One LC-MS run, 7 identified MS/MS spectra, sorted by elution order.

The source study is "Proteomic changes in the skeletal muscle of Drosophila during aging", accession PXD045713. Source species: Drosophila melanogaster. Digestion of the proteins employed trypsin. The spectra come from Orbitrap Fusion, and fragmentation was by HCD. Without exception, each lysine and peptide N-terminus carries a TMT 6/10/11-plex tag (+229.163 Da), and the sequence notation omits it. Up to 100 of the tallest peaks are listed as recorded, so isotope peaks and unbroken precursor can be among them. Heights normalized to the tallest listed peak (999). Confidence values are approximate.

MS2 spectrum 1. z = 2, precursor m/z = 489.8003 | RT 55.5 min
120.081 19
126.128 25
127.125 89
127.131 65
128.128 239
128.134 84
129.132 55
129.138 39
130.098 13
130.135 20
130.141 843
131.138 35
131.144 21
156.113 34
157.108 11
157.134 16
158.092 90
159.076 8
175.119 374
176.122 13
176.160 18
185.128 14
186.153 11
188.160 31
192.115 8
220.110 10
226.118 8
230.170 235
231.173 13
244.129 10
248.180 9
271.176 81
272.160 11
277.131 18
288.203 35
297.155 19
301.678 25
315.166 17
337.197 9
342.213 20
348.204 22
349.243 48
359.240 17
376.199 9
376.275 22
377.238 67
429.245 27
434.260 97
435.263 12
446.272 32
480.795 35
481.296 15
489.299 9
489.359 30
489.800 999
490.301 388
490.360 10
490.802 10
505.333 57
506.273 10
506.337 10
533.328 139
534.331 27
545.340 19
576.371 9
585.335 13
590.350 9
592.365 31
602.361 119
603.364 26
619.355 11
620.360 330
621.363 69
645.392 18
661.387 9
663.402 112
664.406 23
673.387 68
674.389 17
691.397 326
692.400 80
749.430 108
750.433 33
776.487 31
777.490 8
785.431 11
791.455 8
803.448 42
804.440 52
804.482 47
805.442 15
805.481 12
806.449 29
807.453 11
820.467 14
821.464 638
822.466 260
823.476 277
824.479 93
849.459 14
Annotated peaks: y(1) +R (175.119); y(2) +L (288.203); y(3) +A (359.240); y(4) +S (446.272); y(5) +V (545.340); y(6) +G (602.361); b(1) +F (377.238); b(2) +G (434.260); b(3) +V (533.328); b(4) +S (620.360); b(5) +A (691.397); b(6) +L (804.482); y(1)-H2O (157.108); y(1)-NH3 (158.092); y(2)-NH3 (271.176); y(3)-NH3 (342.213); y(4)-NH3 (429.245); y(6)-NH3 (585.335); b(5)-H2O (673.387); a(1) (349.243); a(3) (505.333); a(4) (592.365); a(5) (663.402); a(6) (776.487); p-H2O²⁺ (480.795); p²⁺ (489.800); internal-AL-CO (157.134); internal-SA (159.076); internal-AL (185.128); internal-GVS-H2O (226.118); internal-GVS (244.129); internal-SAL (272.160); internal-GVSA (315.166); Imm-F (120.081); intact tag (230.170); reporter ion (126.128); reporter ion (127.125); reporter ion (127.131); reporter ion (128.128); reporter ion (128.134); reporter ion (129.132); reporter ion (129.138); reporter ion (130.135); reporter ion (130.141); reporter ion (131.138); reporter ion (131.144); y(1) 13C (176.122); intact tag 13C (231.173); b(2) 13C (435.263); p-H2O²⁺ 13C (481.296); p²⁺ 13C (490.301); p²⁺ 13C2 (490.802); a(3) 13C (506.337); b(3) 13C (534.331); y(6) 13C (603.364); b(4) 13C (621.363); a(5) 13C (664.406); b(5)-H2O 13C (674.389); b(5) 13C (692.400); a(6) 13C (777.490); b(6) 13C (805.481)
Leading candidate: FGVSALR 0.99
Formula: C42[13C]4H76N11[15N]O11; Order taken from the database: none

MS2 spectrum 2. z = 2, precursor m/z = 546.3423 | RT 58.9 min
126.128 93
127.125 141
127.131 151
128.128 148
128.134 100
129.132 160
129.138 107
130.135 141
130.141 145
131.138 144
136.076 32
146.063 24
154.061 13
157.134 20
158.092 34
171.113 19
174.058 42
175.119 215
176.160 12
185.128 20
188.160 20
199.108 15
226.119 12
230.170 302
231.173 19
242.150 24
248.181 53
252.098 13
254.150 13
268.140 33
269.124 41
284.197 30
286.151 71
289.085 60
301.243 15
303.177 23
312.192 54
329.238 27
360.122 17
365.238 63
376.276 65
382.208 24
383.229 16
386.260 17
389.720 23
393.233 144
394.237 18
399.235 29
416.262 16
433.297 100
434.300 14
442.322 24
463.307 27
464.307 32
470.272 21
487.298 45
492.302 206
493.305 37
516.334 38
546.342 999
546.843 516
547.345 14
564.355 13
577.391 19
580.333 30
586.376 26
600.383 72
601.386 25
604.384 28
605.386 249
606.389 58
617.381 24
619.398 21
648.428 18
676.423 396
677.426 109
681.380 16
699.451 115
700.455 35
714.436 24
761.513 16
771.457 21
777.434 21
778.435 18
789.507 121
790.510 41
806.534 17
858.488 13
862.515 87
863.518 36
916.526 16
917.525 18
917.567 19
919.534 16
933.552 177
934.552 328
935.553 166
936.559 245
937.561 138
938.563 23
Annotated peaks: y(1) +R (175.119); y(2) +Q (303.177); y(3) +L (416.262); y(4) +A (487.298); y(5) +I (600.383); y(6) +V (699.451); b(1) +Y (393.233); b(2) +V (492.302); b(3) +I (605.386); b(4) +A (676.423); b(5) +L (789.507); b(6) +Q (917.567); y(1)-NH3 (158.092); y(2)-NH3 (286.151); y(3)-NH3 (399.235); y(4)-NH3 (470.272); a(1) (365.238); a(2) (464.307); a(3) (577.391); a(4) (648.428); a(5) (761.513); p²⁺ (546.342); internal-IA-CO (157.134); internal-IA (185.128); internal-LQ (242.150); internal-VIA (284.197); Imm-Y (136.076); intact tag (230.170); reporter ion (126.128); reporter ion (127.125); reporter ion (127.131); reporter ion (128.128); reporter ion (128.134); reporter ion (129.132); reporter ion (129.138); reporter ion (130.135); reporter ion (130.141); reporter ion (131.138); intact tag 13C (231.173); b(1) 13C (394.237); b(2) 13C (493.305); p²⁺ 13C (546.843); p²⁺ 13C2 (547.345); y(5) 13C (601.386); b(3) 13C (606.389); b(4) 13C (677.426); y(6) 13C (700.455); b(5) 13C (790.510)
Leading candidate: YVIALQR 0.99
Formula: C48[13C]4H87N12[15N]O12; Order taken from the database: none

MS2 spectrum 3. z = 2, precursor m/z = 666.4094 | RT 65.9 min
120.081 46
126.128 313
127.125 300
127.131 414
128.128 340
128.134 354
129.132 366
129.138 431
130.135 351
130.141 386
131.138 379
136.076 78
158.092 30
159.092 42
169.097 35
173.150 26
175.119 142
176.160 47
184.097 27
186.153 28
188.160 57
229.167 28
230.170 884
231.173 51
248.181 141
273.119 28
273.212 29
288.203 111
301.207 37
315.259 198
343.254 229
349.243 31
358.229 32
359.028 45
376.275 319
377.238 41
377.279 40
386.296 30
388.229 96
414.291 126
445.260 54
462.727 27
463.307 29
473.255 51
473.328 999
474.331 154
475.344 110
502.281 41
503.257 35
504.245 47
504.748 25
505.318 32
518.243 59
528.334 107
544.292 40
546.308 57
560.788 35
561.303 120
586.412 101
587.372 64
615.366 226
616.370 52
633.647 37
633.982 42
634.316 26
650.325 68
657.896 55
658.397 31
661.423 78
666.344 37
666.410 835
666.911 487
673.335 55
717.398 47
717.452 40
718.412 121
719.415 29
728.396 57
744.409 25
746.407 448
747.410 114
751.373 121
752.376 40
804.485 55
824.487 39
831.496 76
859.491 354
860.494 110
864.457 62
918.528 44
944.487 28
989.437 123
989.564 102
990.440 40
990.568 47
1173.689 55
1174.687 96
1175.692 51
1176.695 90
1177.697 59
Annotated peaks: y(1) +K (376.275); y(2) +P (473.328); y(3) +I (586.412); y(4) +M (717.452); y(5) +S (804.485); y(6) +N (918.528); y(7) +A (989.564); b(1) +I (343.254); b(2) +A (414.291); b(3) +N (528.334); b(4) +S (615.366); b(5) +M (746.407); b(6) +I (859.491); b(5)-H2O (728.396); a(1) (315.259); a(2) (386.296); a(4) (587.372); a(5) (718.412); a(6) (831.496); p-NH3²⁺ (657.896); p²⁺ (666.410); internal-ANS (273.119); intact tag (230.170); reporter ion (126.128); reporter ion (127.125); reporter ion (127.131); reporter ion (128.128); reporter ion (128.134); reporter ion (129.132); reporter ion (129.138); reporter ion (130.135); reporter ion (130.141); reporter ion (131.138); intact tag 13C (231.173); y(1) 13C (377.279); y(2) 13C (474.331); b(4) 13C (616.370); p-NH3²⁺ 13C (658.397); p²⁺ 13C (666.911); a(5) 13C (719.415); b(5) 13C (747.410); b(6) 13C (860.494); y(7) 13C (990.568)
Leading candidate: IANSMIPK 0.99
Formula: C54[13C]8H108N12[15N]2O15S; Order taken from the database: none

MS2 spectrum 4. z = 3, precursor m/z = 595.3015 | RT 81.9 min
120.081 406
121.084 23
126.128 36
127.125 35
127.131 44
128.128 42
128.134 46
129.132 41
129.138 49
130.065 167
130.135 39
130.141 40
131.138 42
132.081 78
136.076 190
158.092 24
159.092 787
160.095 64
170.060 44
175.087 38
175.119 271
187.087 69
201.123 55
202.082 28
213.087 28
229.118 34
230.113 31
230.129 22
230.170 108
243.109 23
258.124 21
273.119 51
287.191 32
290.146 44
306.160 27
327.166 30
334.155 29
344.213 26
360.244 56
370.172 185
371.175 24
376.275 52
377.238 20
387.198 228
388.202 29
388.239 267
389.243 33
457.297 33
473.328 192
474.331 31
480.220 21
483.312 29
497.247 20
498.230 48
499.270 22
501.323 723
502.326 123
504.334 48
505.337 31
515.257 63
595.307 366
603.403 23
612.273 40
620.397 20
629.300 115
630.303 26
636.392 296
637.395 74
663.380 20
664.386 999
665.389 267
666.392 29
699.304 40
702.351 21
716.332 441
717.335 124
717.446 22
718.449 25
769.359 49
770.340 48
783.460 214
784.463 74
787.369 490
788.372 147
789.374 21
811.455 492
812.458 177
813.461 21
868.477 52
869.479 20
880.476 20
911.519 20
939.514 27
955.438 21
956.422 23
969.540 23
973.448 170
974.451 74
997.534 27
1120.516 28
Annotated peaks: y(1) +R (175.119); y(2) +D (290.146); y(3) +P (387.198); y(4) +Q (515.257); y(5) +N (629.300); y(6) +S (716.332); y(7) +A (787.369); y(8) +W (973.448); y(9) +F (1120.516); b(1) +G (287.191); b(2) +T (388.239); b(3) +L (501.323); b(4) +Y (664.386); b(5) +F (811.455); b(6) +W (997.534); y(1)-NH3 (158.092); y(2)-NH3 (273.119); y(3)-NH3 (370.172); y(4)-H2O (497.247); y(4)-NH3 (498.230); y(5)-NH3 (612.273); y(6)-NH3 (699.304); y(7)-H2O (769.359); y(7)-NH3 (770.340); y(8)-H2O (955.438); y(8)-NH3 (956.422); b(3)-H2O (483.312); a(2) (360.244); a(3) (473.328); a(4) (636.392); a(5) (783.460); a(6) (969.540); p³⁺ (595.307); internal-SN (202.082); internal-PD (213.087); internal-WA-CO (230.129); internal-NQ (243.109); internal-WA (258.124); internal-FW-CO (306.160); internal-FW (334.155); Imm-F (120.081); Imm-Y (136.076); Imm-W (159.092); intact tag (230.170); reporter ion (126.128); reporter ion (127.125); reporter ion (127.131); reporter ion (128.128); reporter ion (128.134); reporter ion (129.132); reporter ion (129.138); reporter ion (130.135); reporter ion (130.141); reporter ion (131.138); Imm-F 13C (121.084); Imm-W 13C (160.095); y(3)-NH3 13C (371.175); y(3) 13C (388.202); b(2) 13C (389.243); a(3) 13C (474.331); b(3) 13C (502.326); y(5) 13C (630.303); a(4) 13C (637.395); b(4) 13C (665.389); b(4) 13C2 (666.392); y(6) 13C (717.335); a(5) 13C (784.463); y(7) 13C (788.372); y(7) 13C2 (789.374); b(5) 13C (812.458); b(5) 13C2 (813.461); y(8) 13C (974.451)
Leading candidate: GTLYFWASNQPDR 0.99
Formula: C79[13C]4H119N20[15N]O23; Order taken from the database: none

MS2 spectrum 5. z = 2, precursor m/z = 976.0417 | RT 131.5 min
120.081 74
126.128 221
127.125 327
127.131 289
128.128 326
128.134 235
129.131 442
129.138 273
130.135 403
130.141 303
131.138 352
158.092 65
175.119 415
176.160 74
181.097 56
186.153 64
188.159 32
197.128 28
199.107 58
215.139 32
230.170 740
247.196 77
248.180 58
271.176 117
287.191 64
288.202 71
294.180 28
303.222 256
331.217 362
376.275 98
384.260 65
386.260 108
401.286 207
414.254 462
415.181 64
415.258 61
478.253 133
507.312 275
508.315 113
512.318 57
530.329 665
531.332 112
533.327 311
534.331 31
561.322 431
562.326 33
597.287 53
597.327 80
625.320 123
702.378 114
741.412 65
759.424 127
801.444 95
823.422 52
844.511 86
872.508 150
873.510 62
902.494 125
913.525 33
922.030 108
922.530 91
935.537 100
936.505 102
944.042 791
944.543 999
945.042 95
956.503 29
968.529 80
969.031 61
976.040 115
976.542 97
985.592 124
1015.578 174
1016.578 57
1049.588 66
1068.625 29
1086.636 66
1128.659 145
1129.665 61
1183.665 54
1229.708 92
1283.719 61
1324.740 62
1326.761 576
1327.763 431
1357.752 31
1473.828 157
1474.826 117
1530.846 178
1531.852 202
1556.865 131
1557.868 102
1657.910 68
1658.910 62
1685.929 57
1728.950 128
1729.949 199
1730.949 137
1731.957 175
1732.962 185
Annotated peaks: y(1) +R (175.119); y(2) +I (288.202); y(3) +L (401.286); y(4) +E (530.329); y(6) +GD (702.378); y(7) +V (801.444); y(8) +T (902.494); y(9) +L (1015.578); y(10) +I (1128.659); y(11) +T (1229.708); y(12) +P (1326.761); y(13) +F (1473.828); b(1) +T (331.217); b(2) +M(ox) (478.253); b(3) +F (625.320); b(5) +PT (823.422); b(6) +I (936.505); b(7) +L (1049.588); y(1)-NH3 (158.092); y(2)-NH3 (271.176); y(3)-NH3 (384.260); y(4)-H2O (512.318); y(14)-CH4SO (1556.865); b(2)-CH4SO (414.254); b(3)-CH4SO (561.322); b(5)-CH4SO (759.424); b(6)-CH4SO (872.508); b(7)-CH4SO (985.592); b(8)-CH4SO (1086.636); b(11)-CH4SO (1357.752); a(1) (303.222); a(3) (597.327); p-CH4SO²⁺ (944.042); p²⁺ (976.040); internal-GDEL (415.181); Imm-F (120.081); intact tag (230.170); reporter ion (126.128); reporter ion (127.125); reporter ion (127.131); reporter ion (128.128); reporter ion (128.134); reporter ion (129.131); reporter ion (129.138); reporter ion (130.135); reporter ion (130.141); reporter ion (131.138); b(2)-CH4SO 13C (415.258); y(4) 13C (531.332); b(3)-CH4SO 13C (562.326); b(6)-CH4SO 13C (873.510); p-CH4SO²⁺ 13C (944.543); p-CH4SO²⁺ 13C2 (945.042); p²⁺ 13C (976.542); y(9) 13C (1016.578); y(10) 13C (1129.665); y(12) 13C (1327.763); y(13) 13C (1474.826); y(14)-CH4SO 13C (1557.868)
Leading candidate: TM(ox)FPTILTVGDELIR 0.99
Formula: C85[13C]4H148N19[15N]O26S; Order taken from the database: G10-D11

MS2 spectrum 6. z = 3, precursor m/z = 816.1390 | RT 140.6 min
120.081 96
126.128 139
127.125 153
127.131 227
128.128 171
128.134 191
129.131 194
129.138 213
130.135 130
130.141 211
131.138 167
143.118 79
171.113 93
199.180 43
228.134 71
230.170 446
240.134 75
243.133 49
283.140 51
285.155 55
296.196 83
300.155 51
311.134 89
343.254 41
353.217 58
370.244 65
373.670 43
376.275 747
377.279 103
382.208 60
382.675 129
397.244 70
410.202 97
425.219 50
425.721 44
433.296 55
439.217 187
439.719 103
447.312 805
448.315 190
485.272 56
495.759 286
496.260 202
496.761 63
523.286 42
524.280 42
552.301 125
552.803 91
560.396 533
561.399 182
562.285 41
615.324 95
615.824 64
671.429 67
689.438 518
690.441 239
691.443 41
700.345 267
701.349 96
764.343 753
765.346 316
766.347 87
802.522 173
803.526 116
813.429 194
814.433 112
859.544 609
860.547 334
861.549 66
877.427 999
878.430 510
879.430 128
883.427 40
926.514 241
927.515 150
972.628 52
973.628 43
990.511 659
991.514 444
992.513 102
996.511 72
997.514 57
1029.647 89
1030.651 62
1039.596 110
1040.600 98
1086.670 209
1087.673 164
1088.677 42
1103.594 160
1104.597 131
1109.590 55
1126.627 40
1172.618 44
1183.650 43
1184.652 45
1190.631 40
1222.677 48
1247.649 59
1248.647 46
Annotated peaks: y(1) +K (376.275); y(2) +A (447.312); y(3) +I (560.396); y(4) +E (689.438); y(5) +L (802.522); y(6) +G (859.544); y(7) +L (972.628); y(8) +G (1029.647); y(9) +G (1086.670); b(3) +M(ox)AN (562.285); b(5) +SD (764.343); b(6) +I (877.427); b(7) +L (990.511); b(8) +L (1103.594); b(9) +S (1190.631); b(10) +G (1247.649); y(4)-H2O (671.429); b(5)-CH4SO (700.345); b(6)-CH4SO (813.429); b(7)-CH4SO (926.514); b(8)-CH4SO (1039.596); b(9)-CH4SO (1126.627); b(9)-H2O (1172.618); b(10)-CH4SO (1183.650); internal-GL-CO (143.118); internal-GL (171.113); internal-GLG (228.134); internal-LE (243.133); internal-GLGG (285.155); internal-GLE (300.155); intact tag (230.170); reporter ion (126.128); reporter ion (127.125); reporter ion (127.131); reporter ion (128.128); reporter ion (128.134); reporter ion (129.131); reporter ion (129.138); reporter ion (130.135); reporter ion (130.141); reporter ion (131.138); y(1) 13C (377.279); y(2) 13C (448.315); y(3) 13C (561.399); y(4) 13C (690.441); y(4) 13C2 (691.443); b(5)-CH4SO 13C (701.349); b(5) 13C (765.346); b(5) 13C2 (766.347); y(5) 13C (803.526); b(6)-CH4SO 13C (814.433); y(6) 13C (860.547); y(6) 13C2 (861.549); b(6) 13C (878.430); b(6) 13C2 (879.430); b(7)-CH4SO 13C (927.515); y(7) 13C (973.628); b(7) 13C (991.514); b(7) 13C2 (992.513); y(8) 13C (1030.651); b(8)-CH4SO 13C (1040.600); y(9) 13C (1087.673); y(9) 13C2 (1088.677); b(8) 13C (1104.597); b(10)-CH4SO 13C (1184.652); b(10) 13C (1248.647)
Leading candidate: M(ox)ANSDILLSGLGGLGLEIAK 0.99
Formula: C102[13C]8H190N24[15N]2O33S; Order taken from the database: M1-N3, S4-D5

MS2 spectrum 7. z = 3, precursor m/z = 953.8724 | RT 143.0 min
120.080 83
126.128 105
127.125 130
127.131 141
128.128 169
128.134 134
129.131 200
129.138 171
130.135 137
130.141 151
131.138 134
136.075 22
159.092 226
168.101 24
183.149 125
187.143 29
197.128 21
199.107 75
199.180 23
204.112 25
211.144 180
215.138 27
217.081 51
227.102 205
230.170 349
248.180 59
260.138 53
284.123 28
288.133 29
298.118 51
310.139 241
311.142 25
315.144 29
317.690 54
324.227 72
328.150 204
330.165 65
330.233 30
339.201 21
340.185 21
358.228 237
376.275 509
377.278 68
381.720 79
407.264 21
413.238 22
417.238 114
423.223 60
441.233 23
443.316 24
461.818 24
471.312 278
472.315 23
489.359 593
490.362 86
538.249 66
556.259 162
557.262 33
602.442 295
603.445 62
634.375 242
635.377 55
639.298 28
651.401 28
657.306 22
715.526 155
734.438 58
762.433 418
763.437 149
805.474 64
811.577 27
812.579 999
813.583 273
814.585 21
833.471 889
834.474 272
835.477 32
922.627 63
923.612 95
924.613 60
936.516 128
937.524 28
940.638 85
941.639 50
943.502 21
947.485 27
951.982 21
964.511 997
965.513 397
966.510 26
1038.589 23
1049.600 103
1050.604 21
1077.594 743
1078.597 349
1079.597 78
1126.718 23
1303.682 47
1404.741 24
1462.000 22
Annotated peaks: y(1) +K (376.275); y(2) +L (489.359); y(3) +I (602.442); y(4) +L (715.526); y(5) +P (812.579); y(6) +Q (940.638); y(7) +W (1126.718); y(16)²⁺ (1049.600); b(1) +Q (358.228); b(2) +L (471.312); b(3) +Y (634.375); b(4) +Q (762.433); b(5) +A (833.471); b(6) +M (964.511); b(7) +L (1077.594); b(9) +PE (1303.682); b(10) +T (1404.741); y(6)-NH3 (923.612); b(6)-NH3 (947.485); a(1) (330.233); a(2) (443.316); a(4) (734.438); a(5) (805.474); a(6) (936.516); internal-LP-CO (183.149); internal-TL-CO (187.143); internal-TL-H2O (197.128); internal-PE-CO (199.107); internal-LP (211.144); internal-TL (215.138); internal-DT (217.081); internal-PE (227.102); internal-TW-CO (260.138); internal-TW (288.133); internal-PET-H2O (310.139); internal-WQ (315.144); internal-PLI (324.227); internal-PET (328.150); internal-TLD (330.165); internal-QPL (339.201); internal-LPE (340.185); internal-LPET (441.233); internal-PETLD (556.259); internal-PETLDT (657.306); Imm-Y (136.075); Imm-W (159.092); intact tag (230.170); reporter ion (126.128); reporter ion (127.125); reporter ion (127.131); reporter ion (128.128); reporter ion (128.134); reporter ion (129.131); reporter ion (129.138); reporter ion (130.135); reporter ion (130.141); reporter ion (131.138); internal-PET-H2O 13C (311.142); y(1) 13C (377.278); b(2) 13C (472.315); y(2) 13C (490.362); internal-PETLD 13C (557.262); y(3) 13C (603.445); b(3) 13C (635.377); b(4) 13C (763.437); y(5) 13C (813.583); y(5) 13C2 (814.585); b(5) 13C (834.474); b(5) 13C2 (835.477); y(6)-NH3 13C (924.613); a(6) 13C (937.524); y(6) 13C (941.639); b(6) 13C (965.513); b(6) 13C2 (966.510); b(7) 13C (1078.597); b(7) 13C2 (1079.597)
Leading candidate: QLYQAMLPETLDTWQPLILK 0.99
Formula: C128[13C]8H217N27[15N]2O35S; Order taken from the database: P8-E9, L11-T13